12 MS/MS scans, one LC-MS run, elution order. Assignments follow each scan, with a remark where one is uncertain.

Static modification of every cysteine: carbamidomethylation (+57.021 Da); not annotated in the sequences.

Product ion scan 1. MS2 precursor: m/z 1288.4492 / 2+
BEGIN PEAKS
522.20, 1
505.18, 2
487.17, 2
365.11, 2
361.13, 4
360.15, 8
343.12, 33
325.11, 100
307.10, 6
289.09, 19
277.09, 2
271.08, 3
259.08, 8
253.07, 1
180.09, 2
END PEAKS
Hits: no confident match

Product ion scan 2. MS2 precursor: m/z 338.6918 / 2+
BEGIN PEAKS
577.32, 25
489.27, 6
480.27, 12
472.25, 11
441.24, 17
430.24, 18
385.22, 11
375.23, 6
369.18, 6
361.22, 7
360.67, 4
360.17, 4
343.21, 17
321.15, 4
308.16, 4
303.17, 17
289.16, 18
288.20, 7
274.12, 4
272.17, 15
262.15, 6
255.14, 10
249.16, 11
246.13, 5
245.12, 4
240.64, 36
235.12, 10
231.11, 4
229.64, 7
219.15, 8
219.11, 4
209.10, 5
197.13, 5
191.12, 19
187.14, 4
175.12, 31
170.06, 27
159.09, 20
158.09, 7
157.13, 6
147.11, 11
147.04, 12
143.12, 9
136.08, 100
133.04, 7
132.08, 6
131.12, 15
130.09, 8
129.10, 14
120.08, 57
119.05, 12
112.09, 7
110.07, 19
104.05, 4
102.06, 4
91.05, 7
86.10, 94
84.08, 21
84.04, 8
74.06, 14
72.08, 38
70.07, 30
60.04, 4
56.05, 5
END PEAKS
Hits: no reliable match

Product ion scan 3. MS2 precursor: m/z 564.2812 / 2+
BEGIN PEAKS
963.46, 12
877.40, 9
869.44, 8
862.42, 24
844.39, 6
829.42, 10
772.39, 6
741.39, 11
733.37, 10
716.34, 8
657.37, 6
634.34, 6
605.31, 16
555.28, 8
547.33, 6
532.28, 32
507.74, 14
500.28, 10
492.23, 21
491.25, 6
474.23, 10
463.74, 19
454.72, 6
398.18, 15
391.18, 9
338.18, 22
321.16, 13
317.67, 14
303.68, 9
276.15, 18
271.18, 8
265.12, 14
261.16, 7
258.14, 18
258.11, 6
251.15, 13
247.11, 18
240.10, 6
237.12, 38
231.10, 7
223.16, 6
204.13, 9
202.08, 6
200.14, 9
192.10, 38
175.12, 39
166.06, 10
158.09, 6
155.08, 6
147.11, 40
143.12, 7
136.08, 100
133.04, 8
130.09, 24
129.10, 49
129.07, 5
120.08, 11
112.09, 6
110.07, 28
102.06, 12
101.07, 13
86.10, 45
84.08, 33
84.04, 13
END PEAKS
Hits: none found

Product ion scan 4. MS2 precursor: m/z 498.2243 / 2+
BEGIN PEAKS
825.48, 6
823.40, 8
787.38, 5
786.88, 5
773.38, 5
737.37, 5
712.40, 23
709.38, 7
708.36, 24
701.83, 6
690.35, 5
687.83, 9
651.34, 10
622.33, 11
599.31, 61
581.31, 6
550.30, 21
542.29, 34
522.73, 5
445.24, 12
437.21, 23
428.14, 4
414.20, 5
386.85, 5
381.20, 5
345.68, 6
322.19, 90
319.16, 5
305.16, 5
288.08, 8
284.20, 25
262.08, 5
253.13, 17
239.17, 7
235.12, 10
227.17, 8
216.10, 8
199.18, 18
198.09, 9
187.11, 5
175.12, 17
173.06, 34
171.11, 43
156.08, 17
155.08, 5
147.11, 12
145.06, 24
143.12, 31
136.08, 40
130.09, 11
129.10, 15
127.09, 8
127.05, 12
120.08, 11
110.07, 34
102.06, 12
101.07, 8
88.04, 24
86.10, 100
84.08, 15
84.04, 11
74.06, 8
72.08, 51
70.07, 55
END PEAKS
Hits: no reliable match
Some peaks fit a peptide that may have been co-isolated: AVILGPPGSGK, 2+, precursor 498.30. Ions: y1 147.11, b2 171.11, b3 284.20, y5 445.24, y6 542.29, y7 599.31, y8 712.40, y9 825.48

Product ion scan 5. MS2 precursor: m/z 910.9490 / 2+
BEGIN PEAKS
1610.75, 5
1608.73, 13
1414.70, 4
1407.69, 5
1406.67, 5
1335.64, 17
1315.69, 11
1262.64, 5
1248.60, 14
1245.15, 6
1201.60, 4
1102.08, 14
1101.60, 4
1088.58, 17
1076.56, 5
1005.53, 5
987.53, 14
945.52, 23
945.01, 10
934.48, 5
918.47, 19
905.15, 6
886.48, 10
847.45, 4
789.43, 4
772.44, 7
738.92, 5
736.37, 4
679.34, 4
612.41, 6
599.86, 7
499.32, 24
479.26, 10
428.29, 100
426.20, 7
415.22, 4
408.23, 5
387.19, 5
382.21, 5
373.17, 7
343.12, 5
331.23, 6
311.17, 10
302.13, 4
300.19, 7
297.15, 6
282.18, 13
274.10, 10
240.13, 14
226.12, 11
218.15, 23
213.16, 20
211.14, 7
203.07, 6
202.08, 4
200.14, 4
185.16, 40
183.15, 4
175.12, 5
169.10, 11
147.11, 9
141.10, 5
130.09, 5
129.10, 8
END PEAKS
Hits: no reliable match

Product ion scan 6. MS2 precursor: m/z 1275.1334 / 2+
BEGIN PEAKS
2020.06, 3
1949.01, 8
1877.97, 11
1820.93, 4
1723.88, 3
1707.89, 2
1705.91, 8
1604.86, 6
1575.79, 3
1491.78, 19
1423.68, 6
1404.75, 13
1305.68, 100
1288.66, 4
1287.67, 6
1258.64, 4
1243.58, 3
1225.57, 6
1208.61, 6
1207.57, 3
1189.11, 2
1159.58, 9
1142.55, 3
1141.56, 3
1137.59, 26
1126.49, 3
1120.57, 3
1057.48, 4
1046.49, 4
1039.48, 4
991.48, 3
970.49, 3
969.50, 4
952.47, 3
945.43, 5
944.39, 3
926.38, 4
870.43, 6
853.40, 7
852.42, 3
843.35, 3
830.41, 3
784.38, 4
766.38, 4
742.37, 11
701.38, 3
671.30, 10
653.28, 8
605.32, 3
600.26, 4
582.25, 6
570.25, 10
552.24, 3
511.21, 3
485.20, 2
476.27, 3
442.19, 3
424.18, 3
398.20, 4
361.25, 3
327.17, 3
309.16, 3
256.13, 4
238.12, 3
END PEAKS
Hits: not identified

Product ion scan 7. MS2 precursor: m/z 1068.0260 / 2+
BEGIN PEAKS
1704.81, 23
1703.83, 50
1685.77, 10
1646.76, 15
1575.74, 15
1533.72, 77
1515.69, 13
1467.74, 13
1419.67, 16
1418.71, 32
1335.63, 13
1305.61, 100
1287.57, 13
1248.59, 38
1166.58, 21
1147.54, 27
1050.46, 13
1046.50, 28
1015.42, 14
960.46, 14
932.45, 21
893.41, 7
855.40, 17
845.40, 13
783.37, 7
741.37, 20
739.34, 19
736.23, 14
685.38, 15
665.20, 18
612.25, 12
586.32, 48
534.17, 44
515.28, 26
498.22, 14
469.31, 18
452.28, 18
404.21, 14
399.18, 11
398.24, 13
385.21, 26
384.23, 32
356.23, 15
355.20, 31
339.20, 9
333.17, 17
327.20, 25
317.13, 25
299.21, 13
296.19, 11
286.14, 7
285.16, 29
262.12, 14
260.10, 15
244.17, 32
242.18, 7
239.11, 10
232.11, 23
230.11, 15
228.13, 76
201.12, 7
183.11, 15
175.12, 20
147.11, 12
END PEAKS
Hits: none found

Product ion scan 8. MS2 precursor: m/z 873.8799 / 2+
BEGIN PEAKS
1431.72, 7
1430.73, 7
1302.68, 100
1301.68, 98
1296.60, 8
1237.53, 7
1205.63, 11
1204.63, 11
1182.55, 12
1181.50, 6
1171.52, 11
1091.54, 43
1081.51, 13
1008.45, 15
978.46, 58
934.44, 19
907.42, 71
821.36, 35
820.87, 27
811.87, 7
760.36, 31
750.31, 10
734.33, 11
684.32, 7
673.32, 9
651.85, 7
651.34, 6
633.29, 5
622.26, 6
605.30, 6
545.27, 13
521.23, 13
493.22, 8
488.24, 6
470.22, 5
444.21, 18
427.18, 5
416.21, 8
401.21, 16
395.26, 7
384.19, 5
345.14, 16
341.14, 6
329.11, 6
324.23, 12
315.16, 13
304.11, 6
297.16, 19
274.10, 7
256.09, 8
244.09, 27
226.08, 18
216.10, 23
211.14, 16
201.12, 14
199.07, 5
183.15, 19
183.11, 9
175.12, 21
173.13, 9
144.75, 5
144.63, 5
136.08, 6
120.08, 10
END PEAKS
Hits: no confident match
Some peaks fit a peptide that may have been co-isolated: VTNEPILAFSQGSPER, 2+, precursor 872.95. Ions: y1 175.12, b2 201.12, b3 315.16, y3 401.21, b4 444.21, y4 488.24, y5 545.27, y6 673.32, y7 760.36, y9 978.46, y10 1091.54, y11 1204.63, y12 1301.68, y13 1430.73

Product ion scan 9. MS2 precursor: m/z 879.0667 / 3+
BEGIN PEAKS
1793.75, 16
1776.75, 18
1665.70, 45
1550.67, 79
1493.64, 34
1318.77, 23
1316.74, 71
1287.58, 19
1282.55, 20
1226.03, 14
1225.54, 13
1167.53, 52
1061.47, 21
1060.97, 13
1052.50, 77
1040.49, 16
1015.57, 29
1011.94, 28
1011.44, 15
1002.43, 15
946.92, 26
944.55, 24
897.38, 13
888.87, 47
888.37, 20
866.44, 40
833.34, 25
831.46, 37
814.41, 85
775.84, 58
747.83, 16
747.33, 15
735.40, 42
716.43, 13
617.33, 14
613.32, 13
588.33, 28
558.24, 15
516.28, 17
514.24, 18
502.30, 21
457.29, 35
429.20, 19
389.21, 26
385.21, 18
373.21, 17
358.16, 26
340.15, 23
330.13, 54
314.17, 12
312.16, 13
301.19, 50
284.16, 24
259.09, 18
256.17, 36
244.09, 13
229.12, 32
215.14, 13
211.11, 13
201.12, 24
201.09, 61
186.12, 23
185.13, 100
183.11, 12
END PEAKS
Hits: not identified

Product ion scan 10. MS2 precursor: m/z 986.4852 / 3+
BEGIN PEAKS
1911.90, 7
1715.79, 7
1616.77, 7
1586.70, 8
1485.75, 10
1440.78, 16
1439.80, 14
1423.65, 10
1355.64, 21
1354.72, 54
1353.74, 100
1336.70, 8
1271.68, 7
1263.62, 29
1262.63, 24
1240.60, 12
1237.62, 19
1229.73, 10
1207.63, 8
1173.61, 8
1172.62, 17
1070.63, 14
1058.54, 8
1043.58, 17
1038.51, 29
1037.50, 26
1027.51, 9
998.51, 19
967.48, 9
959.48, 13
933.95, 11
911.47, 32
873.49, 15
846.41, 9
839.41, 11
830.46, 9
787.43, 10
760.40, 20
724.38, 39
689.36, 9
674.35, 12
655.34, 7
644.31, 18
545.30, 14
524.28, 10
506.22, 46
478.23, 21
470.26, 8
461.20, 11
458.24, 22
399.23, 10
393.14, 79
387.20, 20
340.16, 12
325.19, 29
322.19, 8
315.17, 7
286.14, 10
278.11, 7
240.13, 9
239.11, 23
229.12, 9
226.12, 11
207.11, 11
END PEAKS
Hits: {"ALQDQVSSQSADAQEQVEGLLAENSALR": "90%"}
PTMs: none | From protein: GRIP1 associated protein 1 (Gripap1, A2AEW8) | Residues: 308-335
Annotated peaks:
* 724.38 = b7-H2O
* 760.40 = y7
* 1172.62 = y11
* 1043.58 = y10
* 873.49 = y8
* 689.36 = y6
* 1271.68 = y12
* 655.34 = b6

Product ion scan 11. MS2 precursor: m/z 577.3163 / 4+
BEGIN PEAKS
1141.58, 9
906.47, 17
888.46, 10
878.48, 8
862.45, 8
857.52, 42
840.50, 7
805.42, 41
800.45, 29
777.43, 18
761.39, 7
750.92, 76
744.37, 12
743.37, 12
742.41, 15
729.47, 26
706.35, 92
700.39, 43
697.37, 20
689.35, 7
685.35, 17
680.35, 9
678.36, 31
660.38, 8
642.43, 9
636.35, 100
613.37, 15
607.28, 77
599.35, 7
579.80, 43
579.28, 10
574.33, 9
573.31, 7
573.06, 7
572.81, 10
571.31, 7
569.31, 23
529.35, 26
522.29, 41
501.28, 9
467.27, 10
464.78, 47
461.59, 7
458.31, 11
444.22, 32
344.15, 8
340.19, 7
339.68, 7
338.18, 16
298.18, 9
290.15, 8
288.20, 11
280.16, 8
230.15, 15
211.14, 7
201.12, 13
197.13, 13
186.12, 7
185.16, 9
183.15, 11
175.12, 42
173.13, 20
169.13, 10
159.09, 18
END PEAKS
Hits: not identified

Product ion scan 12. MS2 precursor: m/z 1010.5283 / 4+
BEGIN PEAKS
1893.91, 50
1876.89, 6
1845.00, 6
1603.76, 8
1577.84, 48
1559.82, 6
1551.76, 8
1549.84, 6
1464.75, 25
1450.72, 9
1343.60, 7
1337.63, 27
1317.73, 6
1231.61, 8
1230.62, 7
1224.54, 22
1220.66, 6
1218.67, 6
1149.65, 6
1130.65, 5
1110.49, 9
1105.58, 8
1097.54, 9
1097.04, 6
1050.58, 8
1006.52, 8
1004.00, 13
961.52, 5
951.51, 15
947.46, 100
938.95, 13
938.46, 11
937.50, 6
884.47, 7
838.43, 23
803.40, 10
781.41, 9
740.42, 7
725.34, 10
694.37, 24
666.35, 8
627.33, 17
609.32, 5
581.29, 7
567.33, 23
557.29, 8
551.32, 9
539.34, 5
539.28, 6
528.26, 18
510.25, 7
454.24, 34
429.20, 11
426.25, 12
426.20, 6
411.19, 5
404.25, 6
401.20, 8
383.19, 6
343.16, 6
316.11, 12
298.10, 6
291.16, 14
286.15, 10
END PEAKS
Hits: no reliable match

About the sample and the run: The specimen is from Mus musculus. The digestion used trypsin. The peptide ions were fragmented by HCD; the mass spectrometer was Q Exactive Plus.